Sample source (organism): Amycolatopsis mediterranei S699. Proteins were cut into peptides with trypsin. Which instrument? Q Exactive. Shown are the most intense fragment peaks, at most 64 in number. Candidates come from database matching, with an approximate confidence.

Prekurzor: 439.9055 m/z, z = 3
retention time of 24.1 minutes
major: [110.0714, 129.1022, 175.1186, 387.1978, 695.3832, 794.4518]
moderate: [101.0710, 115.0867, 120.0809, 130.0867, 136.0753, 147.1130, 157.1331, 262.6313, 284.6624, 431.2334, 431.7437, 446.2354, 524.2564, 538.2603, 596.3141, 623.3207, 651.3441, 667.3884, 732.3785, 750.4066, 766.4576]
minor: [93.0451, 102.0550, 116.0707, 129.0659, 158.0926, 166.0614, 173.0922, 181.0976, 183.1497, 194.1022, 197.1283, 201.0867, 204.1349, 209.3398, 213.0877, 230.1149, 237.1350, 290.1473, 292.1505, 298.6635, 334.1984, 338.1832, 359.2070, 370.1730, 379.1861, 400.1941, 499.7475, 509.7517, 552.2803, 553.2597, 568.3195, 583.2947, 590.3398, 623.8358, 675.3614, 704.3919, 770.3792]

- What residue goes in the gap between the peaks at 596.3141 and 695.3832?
  The residue matching the gap of 99.0691 is valine (V), residue mass 99.0684.

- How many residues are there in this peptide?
  Residue count: 12.

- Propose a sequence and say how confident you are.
  AGDRPVVVHPDR (confidence 99%)

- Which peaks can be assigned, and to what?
  101.0710: a(2), 110.0714: H immonium, 129.0659: b(2), 158.0926: y(1)-NH3, 175.1186: y(1), 194.1022: y(3)++, 197.1283: internal PV, 213.0877: internal PD, 237.1350: internal VH, 262.6313: y(4)++, 290.1473: y(2), 298.6635: b(6)++, 370.1730: y(3)-NH3, 387.1978: y(3), 400.1941: b(4), 524.2564: y(4), 568.3195: a(6), 596.3141: b(6), 623.3207: y(5), 623.8358: y(11)++, 667.3884: a(7), 695.3832: b(7), 766.4576: a(8), 794.4518: b(8)

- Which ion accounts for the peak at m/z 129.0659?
  Peak m/z 129.0659 -> b(2): the first 2 residues (AG), charge 1+.